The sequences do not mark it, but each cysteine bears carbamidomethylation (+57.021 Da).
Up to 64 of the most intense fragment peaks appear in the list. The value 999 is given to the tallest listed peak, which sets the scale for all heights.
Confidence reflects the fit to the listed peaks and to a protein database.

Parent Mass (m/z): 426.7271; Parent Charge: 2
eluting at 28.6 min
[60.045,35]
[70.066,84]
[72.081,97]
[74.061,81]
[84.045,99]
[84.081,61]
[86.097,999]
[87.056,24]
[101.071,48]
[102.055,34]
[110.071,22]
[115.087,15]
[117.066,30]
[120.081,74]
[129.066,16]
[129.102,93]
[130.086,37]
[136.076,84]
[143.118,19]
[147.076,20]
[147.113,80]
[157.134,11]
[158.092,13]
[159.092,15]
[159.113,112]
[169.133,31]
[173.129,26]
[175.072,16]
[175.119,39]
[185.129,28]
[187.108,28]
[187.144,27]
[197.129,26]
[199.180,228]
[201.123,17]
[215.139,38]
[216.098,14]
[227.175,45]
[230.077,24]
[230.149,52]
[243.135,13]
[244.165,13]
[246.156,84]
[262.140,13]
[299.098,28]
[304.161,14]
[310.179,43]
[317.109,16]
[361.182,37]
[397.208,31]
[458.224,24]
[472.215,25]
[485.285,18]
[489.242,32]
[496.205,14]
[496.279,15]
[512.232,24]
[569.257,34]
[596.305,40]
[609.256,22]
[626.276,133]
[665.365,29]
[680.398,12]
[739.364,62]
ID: LLNDSYK (0.99)
Elemental formula: C38H61N9O13
Matched intensity: 58%
Source protein: FixW protein (GL50803_0023888, A8B3R0)
Protein positions: 187-193
Taxon: Giardia intestinalis
Order taken from the database: none
Fragment matches: {"147.11": "y(1)", "310.18": "y(2)", "397.21": "y(3)", "512.23": "y(4)", "626.28": "y(5)", "739.36": "y(6)", "227.18": "b(2)", "129.10": "y(1)-H2O", "130.09": "y(1)-NH3", "609.26": "y(5)-NH3", "361.18": "y(6)-H2O++", "199.18": "a(2)", "230.08": "int ND", "299.10": "int NDS-H2O", "317.11": "int NDS", "60.05": "immonium S", "84.08": "immonium K-NH3", "86.10": "immonium L/I", "87.06": "immonium N", "136.08": "immonium Y"}

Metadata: The analysed material came from Giardia lamblia ATCC 50803. Proteomic comparison of two UV-mutagenesis-derived, in vitro selected metronidazole-resistant Giardia intestinalis lines (M1, M2) and a spontaneous sensitive revertant (M1NR) with their parental line WB-C6, to find changes underlying metronidazole resistance. Four replicates per line were grown without metronidazole; M1 was also grown with 20 µM metronidazole. Experimental condition: material: trophozoite cells; medium: TYI-S-33; strain: WB-C6; genotype: parental, metronidazole sensitive. The digesting enzyme was trypsin. How were the spectra acquired? On Q Exactive Plus, using HCD.